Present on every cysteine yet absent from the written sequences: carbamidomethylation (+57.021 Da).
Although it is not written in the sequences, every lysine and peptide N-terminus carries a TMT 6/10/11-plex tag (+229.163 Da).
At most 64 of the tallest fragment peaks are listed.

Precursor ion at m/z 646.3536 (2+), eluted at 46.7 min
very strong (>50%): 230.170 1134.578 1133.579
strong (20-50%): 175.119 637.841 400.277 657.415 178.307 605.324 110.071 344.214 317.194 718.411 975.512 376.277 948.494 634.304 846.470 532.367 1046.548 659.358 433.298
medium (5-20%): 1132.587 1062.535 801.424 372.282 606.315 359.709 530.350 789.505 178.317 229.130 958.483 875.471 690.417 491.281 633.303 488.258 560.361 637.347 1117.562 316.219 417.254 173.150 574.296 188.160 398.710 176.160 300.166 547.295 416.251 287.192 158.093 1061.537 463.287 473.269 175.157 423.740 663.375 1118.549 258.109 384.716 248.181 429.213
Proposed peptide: NFNIQEAAR
Reliability: 99%
PTMs: only the fixed ones; Precursor error: +3.3 ppm; Explained intensity: 43%; Cleavages seen: 8 of 8; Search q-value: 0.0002; Order not fixed by the main ion series: none
Assignments: 175.119 y1 | 317.194 y3 | 574.296 y5 | 801.424 y7 | 948.494 y8 | 344.214 b1 | 491.281 b2 | 605.324 b3 | 718.411 b4 | 846.470 b5 | 975.512 b6 | 1046.548 b7 | 158.093 y1-NH3 | 229.130 y2-NH3 | 300.166 y3-NH3 | 429.213 y4-NH3 | 473.269 b2-H2O | 958.483 b6-NH3 | 316.219 a1 | 463.287 a2 | 690.417 a4 | 637.347 parent-H2O(2+) | 637.841 parent-NH3(2+) | 230.170 whole tag

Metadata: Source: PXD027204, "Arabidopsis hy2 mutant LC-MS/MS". The sample material stems from Arabidopsis thaliana. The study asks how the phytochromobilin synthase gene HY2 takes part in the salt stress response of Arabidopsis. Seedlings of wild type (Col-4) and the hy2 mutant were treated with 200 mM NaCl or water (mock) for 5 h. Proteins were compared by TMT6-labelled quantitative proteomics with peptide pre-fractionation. Sample conditions: strain: Col-4; material: seedlings; genotype: wild type; medium: half-strength Murashige and Skoog, 1% sucrose, agar; fraction: 5. Proteins were cut into peptides with trypsin. For these measurements the instrument was Orbitrap Fusion Lumos and fragmentation was done by HCD.